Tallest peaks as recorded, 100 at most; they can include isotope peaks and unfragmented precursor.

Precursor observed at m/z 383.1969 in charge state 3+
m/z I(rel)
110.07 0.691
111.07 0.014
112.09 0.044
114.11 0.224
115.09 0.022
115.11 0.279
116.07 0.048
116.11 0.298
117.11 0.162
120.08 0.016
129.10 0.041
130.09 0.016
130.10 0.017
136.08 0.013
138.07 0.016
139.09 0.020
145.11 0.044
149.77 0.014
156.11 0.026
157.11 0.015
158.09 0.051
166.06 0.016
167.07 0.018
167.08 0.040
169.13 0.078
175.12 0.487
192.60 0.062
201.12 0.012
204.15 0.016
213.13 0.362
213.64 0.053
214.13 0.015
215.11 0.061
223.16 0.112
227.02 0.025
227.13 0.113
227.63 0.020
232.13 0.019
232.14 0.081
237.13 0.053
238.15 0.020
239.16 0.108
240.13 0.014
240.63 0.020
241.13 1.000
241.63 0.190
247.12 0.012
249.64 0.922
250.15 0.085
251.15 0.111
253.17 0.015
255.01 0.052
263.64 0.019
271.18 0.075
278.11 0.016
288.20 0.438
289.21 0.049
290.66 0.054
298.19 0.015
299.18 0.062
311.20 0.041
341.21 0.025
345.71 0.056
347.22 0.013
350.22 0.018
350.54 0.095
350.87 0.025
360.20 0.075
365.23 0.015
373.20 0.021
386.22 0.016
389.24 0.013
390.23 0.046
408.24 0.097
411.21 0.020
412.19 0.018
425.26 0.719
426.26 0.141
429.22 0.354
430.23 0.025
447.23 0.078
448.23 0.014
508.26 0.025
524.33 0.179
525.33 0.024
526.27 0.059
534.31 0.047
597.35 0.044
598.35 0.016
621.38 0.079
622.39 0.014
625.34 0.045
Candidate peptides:
1) [iTRAQ4plex]-SQS[Phospho]PVHLR, probability 99%
Monoisotopic mass: 1146.5669 Da
Bonds covered: 7 of 7
Species: Mus musculus
Measured neutral mass: 1146.569 Da
Peak identities:
175.12 → y1+
288.20 → y2+
425.26 → y3+
213.13 → y3++
524.33 → y4+
621.38 → y5+
311.20 → y5++
232.14 → b1+
360.20 → b2+
157.11 → y1-H2O+
158.09 → y1-NH3+
271.18 → y2-NH3+
408.24 → y3-NH3+
345.71 → y6-H3PO4++
429.22 → b3-H3PO4+
526.27 → b4-H3PO4+
625.34 → b5-H3PO4+
204.15 → a1+
350.54 → parent-H3PO4+++
223.16 → int HL-CO
237.13 → int VH
251.15 → int HL
350.22 → int VHL
110.07 → Imm-H
112.09 → Imm-R-NH3
145.11 → intact tag
114.11 → reporter
115.11 → reporter
116.11 → reporter
117.11 → reporter
111.07 → Imm-H isotope
213.64 → y3++ isotope
289.21 → y2+ isotope
350.87 → parent-H3PO4+++ isotope
426.26 → y3+ isotope
430.23 → b3-H3PO4+ isotope
525.33 → y4+ isotope
622.39 → y5+ isotope

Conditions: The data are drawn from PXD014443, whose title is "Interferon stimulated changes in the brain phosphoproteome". The specimen is from Mus musculus. The sample: material: primary astrocytes; extract: singly phosphorylated peptides; fraction: 2. Enzyme used for proteolysis: trypsin. The instrument used was Q Exactive.